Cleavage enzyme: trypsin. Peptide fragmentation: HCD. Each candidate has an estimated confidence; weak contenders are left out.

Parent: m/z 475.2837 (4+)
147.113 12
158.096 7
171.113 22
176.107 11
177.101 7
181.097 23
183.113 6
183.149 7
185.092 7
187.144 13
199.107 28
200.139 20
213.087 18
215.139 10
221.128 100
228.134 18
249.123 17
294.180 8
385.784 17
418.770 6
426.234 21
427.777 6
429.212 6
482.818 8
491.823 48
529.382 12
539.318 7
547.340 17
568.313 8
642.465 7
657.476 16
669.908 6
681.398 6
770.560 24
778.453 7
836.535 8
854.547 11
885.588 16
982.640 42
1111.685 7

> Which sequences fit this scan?
TFPTINIEPDIKRLLK
Probability correct: 99%
Other possibilities: none

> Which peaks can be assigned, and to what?
a2 221.128, y8++ 491.823, y8 982.640, int(PT) 199.107, y6 770.560, int(PT-H2O) 181.097, int(PT-CO) 171.113, int(PTIN) 426.234, int(IN-CO) 200.139, int(PD) 213.087, int(IN) 228.134, y6++ 385.784, b2 249.123, y9-H2O++ 547.340, y7 885.588, y5 657.476, y3++ 187.144, y4 529.382, y1 147.113, int(TI) 215.139, y8-H2O++ 482.818, int(PTINI) 539.318, y9 1111.685, int(PD-CO) 185.092, b4-H2O 429.212, y11++ 669.908